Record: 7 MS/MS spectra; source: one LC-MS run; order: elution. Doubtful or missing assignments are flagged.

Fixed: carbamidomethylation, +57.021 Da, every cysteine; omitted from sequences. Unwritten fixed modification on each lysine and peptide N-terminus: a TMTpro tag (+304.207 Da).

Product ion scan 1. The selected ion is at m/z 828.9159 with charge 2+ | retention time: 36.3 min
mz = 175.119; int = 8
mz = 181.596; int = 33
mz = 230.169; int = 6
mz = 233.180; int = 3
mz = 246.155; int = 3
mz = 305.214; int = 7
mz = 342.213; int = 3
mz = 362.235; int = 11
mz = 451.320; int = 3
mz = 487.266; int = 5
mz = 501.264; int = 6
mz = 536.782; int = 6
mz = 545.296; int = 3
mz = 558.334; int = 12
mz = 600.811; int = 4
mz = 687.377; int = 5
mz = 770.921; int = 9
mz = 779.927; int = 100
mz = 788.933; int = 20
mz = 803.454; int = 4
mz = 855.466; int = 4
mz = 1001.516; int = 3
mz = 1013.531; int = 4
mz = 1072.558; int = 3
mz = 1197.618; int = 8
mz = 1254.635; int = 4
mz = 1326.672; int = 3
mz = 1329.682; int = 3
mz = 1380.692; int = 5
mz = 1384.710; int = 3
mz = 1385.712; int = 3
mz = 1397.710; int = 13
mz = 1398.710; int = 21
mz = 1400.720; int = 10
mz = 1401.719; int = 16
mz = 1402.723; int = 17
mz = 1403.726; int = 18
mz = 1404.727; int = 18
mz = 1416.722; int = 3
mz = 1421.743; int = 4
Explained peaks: 175.119 is y1 +R, 246.155 is y2 +A, 558.334 is y5 +AQL, 687.377 is y6 +E, 362.235 is b1 +G, 803.454 is b6, 342.213 is y3-NH3, 855.466 is y8-H3PO4, 1013.531 is y10-H3PO4, 1197.618 is y12-H3PO4, 1001.516 is b8-H3PO4, 1072.558 is b9-H3PO4, 779.927 is prec-H3PO4²⁺, 305.214 is intact tag
Shortlist: {"GPSGTVS(+79.97)EAQLAR": 0.98}
Calculated mass: 1655.8205 Da
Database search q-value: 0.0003

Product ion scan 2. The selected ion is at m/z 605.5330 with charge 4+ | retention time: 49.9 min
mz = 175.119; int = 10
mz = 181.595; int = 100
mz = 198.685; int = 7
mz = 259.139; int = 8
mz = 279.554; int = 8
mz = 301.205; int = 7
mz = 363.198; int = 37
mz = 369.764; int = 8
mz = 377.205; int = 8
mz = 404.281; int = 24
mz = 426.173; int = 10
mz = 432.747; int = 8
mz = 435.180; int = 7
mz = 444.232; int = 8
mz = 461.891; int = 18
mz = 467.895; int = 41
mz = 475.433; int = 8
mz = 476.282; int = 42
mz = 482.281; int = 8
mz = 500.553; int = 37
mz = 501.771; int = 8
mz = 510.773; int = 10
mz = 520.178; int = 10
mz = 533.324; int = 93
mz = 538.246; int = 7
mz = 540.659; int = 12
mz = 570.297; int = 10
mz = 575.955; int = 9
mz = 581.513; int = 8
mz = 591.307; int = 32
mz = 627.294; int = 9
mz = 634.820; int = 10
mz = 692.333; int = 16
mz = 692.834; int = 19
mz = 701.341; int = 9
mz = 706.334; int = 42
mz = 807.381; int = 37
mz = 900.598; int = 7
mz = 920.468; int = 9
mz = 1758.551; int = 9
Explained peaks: 175.119 is y1 +R, 363.198 is y3 +ST, 476.282 is y4 +L, 591.307 is y5 +D, 706.334 is y6 +D, 807.381 is y7 +T, 920.468 is y8 +L, 404.281 is b1 +V, 533.324 is b2 +E, 432.747 is b5²⁺ +PPH, 500.553 is b10³⁺, 538.246 is b11³⁺ +L, 259.139 is y2-NH3, 510.773 is b7-H3PO4²⁺, 701.341 is b10-H3PO4²⁺
Shortlist: {"VEPPHS(+79.97)SHEDLTDDLSTR": 0.50, "VEPPHSS(+79.97)HEDLTDDLSTR": 0.45}

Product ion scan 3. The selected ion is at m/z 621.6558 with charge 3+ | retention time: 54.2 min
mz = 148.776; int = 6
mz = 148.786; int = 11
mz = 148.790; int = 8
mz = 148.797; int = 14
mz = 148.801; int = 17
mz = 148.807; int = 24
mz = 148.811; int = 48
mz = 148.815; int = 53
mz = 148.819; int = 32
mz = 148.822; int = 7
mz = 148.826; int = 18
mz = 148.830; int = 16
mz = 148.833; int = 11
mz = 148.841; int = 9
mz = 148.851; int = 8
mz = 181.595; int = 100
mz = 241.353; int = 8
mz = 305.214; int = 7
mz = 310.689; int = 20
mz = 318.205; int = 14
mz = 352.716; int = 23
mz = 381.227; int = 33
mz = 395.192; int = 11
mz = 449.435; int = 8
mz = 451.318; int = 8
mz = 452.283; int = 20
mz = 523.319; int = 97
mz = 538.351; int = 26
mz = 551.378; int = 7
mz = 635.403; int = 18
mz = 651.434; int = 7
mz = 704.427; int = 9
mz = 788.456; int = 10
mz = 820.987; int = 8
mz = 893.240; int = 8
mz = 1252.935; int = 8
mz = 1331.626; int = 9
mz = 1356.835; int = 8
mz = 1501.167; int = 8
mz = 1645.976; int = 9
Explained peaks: 451.318 is y1 +K, 538.351 is y2 +S, 635.403 is y3 +P, 318.205 is y3²⁺, 452.283 is b1 +F, 523.319 is b2 +A, 788.456 is b5 +PPA, 704.427 is y4-H3PO4, 352.716 is y4-H3PO4²⁺, 381.227 is y5-H3PO4²⁺, 395.192 is int PPAE, 305.214 is intact tag
Shortlist: {"FAPPAESGS(+79.97)PSK": 0.98}
Calculated mass: 1861.9472 Da

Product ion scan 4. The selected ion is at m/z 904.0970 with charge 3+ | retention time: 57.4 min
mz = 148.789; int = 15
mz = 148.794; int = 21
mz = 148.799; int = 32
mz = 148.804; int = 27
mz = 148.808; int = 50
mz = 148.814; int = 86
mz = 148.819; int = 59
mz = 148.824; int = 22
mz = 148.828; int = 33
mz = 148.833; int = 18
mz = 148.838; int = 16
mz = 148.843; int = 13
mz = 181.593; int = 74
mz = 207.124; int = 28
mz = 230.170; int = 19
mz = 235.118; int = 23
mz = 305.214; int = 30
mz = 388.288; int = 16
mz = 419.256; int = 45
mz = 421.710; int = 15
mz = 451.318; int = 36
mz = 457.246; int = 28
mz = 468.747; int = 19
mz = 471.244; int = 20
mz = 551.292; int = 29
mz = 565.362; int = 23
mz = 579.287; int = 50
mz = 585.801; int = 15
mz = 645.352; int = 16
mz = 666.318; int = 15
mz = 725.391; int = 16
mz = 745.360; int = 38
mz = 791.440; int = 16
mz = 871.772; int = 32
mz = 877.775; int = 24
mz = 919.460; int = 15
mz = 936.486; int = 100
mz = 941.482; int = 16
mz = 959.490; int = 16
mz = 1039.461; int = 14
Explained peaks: 451.318 is y1 +K, 565.362 is y2 +N, 725.391 is y3 +C, 936.486 is y5 +PN, 468.747 is y5²⁺, 585.801 is y7²⁺ +PH, 419.256 is b1 +N, 579.287 is b2 +C, 1039.461 is b6, 919.460 is y5-NH3, 745.360 is b4-H3PO4, 941.482 is b6-H3PO4, 551.292 is a2, 305.214 is intact tag
Shortlist: {"NCPS(+79.97)PVLIDCPHPNCNK": 0.99}
Calculated mass: 2709.2724 Da
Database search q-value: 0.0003

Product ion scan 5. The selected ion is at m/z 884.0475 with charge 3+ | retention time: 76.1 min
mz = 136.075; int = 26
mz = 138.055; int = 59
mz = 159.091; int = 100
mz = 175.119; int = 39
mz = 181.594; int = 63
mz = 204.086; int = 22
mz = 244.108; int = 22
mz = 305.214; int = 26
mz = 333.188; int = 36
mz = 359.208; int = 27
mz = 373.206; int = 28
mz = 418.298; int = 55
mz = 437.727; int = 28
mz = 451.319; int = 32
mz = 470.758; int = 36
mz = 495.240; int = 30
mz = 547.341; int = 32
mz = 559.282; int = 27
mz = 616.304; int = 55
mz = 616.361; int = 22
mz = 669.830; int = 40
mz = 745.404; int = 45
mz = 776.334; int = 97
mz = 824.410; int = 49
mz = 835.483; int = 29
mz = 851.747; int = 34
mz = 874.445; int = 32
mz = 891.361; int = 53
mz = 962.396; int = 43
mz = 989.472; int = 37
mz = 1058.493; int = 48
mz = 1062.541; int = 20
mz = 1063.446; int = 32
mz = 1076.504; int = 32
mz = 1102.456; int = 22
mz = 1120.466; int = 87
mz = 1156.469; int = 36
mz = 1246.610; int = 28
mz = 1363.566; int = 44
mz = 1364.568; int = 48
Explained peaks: 175.119 is y1 +R, 333.188 is y3 +AS, 559.282 is y5 +PE, 616.304 is y6 +G, 776.334 is y7 +C, 891.361 is y8 +D, 962.396 is y9 +A, 1063.446 is y10 +T, 1120.466 is y11 +G, 1363.566 is y13 +GW, 418.298 is b1 +L, 547.341 is b2 +E, 1102.456 is y11-H2O, 616.361 is b3-H3PO4, 745.404 is b4-H3PO4, 874.445 is b5-H3PO4, 989.472 is b6-H3PO4, 1076.504 is b7-H3PO4, 1156.469 is b7-H2O, 1246.610 is b9-H3PO4, 244.108 is int GW, 159.091 is W immonium, 305.214 is intact tag, 1364.568 is y13+i
Shortlist: {"LES(+79.97)EEDSIGWGTADCGPEASR": 0.99}
Calculated mass: 2649.1226 Da
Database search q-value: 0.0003

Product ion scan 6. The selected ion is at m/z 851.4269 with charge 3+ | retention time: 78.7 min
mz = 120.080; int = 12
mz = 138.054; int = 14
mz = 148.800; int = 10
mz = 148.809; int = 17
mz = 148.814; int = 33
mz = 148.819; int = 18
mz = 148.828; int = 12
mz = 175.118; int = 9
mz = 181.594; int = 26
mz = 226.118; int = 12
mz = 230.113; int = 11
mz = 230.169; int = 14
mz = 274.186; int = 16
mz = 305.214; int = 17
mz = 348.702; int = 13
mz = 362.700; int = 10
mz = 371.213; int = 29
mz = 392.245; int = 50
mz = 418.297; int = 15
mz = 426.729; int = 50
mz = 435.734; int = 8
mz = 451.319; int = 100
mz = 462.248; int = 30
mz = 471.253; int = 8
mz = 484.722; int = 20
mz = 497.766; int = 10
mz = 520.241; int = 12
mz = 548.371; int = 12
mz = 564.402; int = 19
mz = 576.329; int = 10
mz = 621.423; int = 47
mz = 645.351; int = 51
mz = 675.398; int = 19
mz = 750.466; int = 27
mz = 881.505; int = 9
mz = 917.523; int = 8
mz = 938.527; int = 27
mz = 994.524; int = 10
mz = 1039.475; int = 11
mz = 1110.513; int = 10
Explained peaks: 451.319 is y1 +K, 564.402 is y2 +I, 621.423 is y3 +G, 750.466 is y4 +E, 881.505 is y5 +M, 938.527 is y6 +G, 392.245 is b1 +S, 576.329 is b3 +PS, 1039.475 is b7, 1110.513 is b8 +A, 645.351 is b4-H3PO4, 226.118 is int PQ, 230.113 is int TQ, 120.080 is F immonium, 305.214 is intact tag
Shortlist: {"SPSS(+79.97)PQAAFTQQGMEGIK": 0.98}
Calculated mass: 2551.2639 Da
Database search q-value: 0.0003

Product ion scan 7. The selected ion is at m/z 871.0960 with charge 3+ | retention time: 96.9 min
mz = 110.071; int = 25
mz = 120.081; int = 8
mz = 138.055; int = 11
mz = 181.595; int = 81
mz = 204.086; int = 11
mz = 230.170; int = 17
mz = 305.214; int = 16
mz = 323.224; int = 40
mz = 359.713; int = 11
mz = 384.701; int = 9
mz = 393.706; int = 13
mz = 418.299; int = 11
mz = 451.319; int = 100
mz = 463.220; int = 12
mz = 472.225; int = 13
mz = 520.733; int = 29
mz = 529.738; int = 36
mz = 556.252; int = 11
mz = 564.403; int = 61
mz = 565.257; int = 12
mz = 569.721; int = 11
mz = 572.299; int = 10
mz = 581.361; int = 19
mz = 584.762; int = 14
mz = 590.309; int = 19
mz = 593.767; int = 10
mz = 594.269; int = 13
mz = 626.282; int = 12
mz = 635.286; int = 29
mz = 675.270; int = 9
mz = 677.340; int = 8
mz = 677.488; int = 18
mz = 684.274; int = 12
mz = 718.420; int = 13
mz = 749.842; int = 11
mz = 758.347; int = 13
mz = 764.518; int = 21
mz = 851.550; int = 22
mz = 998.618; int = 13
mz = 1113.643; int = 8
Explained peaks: 451.319 is y1 +K, 564.403 is y2 +L, 677.488 is y3 +L, 764.518 is y4 +S, 851.550 is y5 +S, 998.618 is y6 +F, 1113.643 is y7 +D, 590.309 is b3-H3PO4, 677.340 is b4-H3PO4, 472.225 is b6-H3PO4²⁺, 529.738 is b7-H3PO4²⁺, 569.721 is b7-H2O²⁺, 565.257 is b8-H3PO4²⁺, 593.767 is b9-H3PO4²⁺, 684.274 is b10-H2O²⁺, 758.347 is b12-H3PO4²⁺, 463.220 is int LDFS, 110.071 is H immonium, 120.081 is F immonium, 305.214 is intact tag, 594.269 is b9-H3PO4²⁺+i
Shortlist: {"T(+79.97)SDSHEDAGTLDFSSLLK": 0.55, "TS(+79.97)DSHEDAGTLDFSSLLK": 0.30, "TSDS(+79.97)HEDAGTLDFSSLLK": 0.15}

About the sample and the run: The sample was sourced from Mus musculus. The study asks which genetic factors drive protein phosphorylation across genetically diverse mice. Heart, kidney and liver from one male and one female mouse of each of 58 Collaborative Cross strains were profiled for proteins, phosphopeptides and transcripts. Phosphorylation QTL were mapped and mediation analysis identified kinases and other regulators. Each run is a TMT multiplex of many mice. Sample conditions: strain: Collaborative Cross strains (mixed in multiplex); material: heart; treatment: fasted 6 hours; extract: Fe-NTA phosphopeptide enrichment; multiplexed samples: male and female mice of 58 Collaborative Cross strains plus pooled reference. enzyme=trypsin. Peptides were fragmented with HCD.